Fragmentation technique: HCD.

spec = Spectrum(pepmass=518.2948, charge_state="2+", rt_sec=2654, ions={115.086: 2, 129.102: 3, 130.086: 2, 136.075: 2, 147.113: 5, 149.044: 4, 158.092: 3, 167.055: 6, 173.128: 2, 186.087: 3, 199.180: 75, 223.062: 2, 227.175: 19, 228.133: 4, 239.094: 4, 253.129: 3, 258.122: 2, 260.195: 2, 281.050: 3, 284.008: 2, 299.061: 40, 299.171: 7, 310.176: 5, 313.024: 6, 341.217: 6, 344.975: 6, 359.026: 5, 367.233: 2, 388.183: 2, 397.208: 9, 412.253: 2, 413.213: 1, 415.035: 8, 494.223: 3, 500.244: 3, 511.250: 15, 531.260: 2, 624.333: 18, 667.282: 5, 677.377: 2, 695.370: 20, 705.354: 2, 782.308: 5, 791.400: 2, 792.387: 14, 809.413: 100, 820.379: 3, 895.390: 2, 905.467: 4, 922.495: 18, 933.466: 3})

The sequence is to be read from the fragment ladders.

Precursor: m/z 518.2948; charge: 2+; neutral mass: 1034.575 Da.

Start at 19.018 (water plus a proton) and follow the y series from the C-terminus:
y1 147.113: +128.095 = K
y2 310.176: +163.063 = Y
y3 397.208: +87.032 = S
y4 511.250: +114.042 = N
y5 624.333: +113.083 = L/I
y6 695.370: +71.037 = A
y7 809.413: +114.043 = N
y8 922.495: +113.082 = L/I
Whole peptide (MH+) minus the last y ion: 113.09 = L/I

b series (read from the N-terminus; start 1.007, a proton):
b2 227.175: +226.168 = possibly L/I + L/I
b3 341.217: +114.042 = N
b4 412.253: +71.036 = A

The matched peptide is LLNALNSYK, calculated mass 1034.576 Da. The mass differences alone cannot distinguish L from I.

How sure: firm
Matched peaks:
y1-H2O	129.102
y1-NH3	130.086
immonium Y	136.075
y1	147.113
internal NA-CO	158.092
internal NA	186.087
a2	199.180
b2	227.175
internal LN	228.133
internal LNA	299.171
y2	310.176
b3	341.217
y3	397.208
b4	412.253
internal NALN	413.213
y4-NH3	494.223
y4	511.250
y5	624.333
y6	695.370
y7-H2O	791.400
y7-NH3	792.387
y7	809.413
y8-NH3	905.467
y8	922.495